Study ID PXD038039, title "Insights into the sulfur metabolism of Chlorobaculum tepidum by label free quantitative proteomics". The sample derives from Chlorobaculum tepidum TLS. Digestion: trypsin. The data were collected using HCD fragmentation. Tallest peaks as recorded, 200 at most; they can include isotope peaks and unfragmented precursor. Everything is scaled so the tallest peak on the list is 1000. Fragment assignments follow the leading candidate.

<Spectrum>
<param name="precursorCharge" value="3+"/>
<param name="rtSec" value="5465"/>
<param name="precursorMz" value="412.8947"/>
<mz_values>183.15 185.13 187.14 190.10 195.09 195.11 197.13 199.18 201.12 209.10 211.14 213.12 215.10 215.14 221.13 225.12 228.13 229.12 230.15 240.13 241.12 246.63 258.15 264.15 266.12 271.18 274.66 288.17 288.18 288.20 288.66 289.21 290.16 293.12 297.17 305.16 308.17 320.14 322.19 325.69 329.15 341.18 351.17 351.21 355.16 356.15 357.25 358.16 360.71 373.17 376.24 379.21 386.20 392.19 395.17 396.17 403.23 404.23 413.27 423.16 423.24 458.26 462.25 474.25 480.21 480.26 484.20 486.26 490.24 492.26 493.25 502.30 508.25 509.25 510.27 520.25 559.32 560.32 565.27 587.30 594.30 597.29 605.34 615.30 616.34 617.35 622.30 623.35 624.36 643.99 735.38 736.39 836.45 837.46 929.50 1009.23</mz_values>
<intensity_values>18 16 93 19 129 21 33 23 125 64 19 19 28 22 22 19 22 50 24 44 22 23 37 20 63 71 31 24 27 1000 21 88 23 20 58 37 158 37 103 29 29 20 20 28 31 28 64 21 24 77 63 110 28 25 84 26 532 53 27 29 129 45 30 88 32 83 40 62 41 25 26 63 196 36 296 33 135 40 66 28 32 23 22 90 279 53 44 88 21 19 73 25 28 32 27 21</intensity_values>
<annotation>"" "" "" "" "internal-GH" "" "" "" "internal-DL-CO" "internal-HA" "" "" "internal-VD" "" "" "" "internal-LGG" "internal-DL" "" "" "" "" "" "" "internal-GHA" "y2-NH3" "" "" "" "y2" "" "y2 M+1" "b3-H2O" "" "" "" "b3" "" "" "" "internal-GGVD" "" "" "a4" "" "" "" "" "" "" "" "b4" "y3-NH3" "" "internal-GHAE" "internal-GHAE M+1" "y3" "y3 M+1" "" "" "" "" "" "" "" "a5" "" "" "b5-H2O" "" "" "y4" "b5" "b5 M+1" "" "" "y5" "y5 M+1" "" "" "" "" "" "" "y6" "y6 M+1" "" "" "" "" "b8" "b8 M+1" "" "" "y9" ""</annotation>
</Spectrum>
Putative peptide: LGHAELGGVDLR, secure
Calculated mass: 1235.6622 Da | Error: +0.0 ppm | Share of listed intensity explained: 59% | Bond coverage: 8 of 11 | Source protein: Pentapeptide repeat family protein (CT2067, Q8KAT8) | Protein positions: 282-293 | Neutral mass: 1235.662 Da | Order not fixed by the main ion series: L1-H3, L11-R12